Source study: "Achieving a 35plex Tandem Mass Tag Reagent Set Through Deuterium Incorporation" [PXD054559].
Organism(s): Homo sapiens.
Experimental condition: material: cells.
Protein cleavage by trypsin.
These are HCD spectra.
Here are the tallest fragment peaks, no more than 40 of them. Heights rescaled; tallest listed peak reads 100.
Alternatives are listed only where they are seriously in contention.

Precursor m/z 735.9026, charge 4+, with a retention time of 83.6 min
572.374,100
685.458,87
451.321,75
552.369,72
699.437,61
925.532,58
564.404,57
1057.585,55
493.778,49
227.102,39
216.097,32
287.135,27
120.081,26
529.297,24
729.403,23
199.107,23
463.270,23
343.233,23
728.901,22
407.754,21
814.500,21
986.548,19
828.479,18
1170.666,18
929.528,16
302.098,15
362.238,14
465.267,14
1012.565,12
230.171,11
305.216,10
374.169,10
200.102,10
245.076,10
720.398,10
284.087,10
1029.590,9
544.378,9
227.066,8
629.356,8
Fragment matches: y1 +K(tmtpro) at 451.321, y2 +T at 552.369, y3 +F at 699.437, y4 +E at 828.479, y5 +P at 925.532, y5 2+ at 463.270, y6 +S at 1012.565, b1 +(tmtpro)-G at 362.238, b3 +PL at 572.374, b4 +L at 685.458, b5 +E at 814.500, b6 +D at 929.528, b7 +G at 986.548, b8 +A at 1057.585, b9 +L at 1170.666, a3 at 544.378, a8 at 1029.590, int PE-CO at 199.107, int QA at 200.102, int SQ at 216.097, int ED-H2O at 227.066, int PE at 227.102, int ED at 245.076, int EDG-H2O at 284.087, int SQA at 287.135, int EDG at 302.098, int PEF at 374.169, imm. F at 120.081, cleaved tag at 305.216
Plausible peptides:
- (tmtpro)-GPLLEDGALSQAVSAGASSPEFTK(tmtpro)	99%
Modified residues: a TMTpro tag on the N-terminus and a TMTpro tag on K24
Elemental formula: C117[13C]14H212N28[15N]4O43
Monoisotopic mass: 2939.5737 Da
Intensity explained: 77%
Bond coverage: 14 of 23
Protein match: Protein FAM98A (FAM98A, Q8NCA5)
Observed mass: 2939.581 Da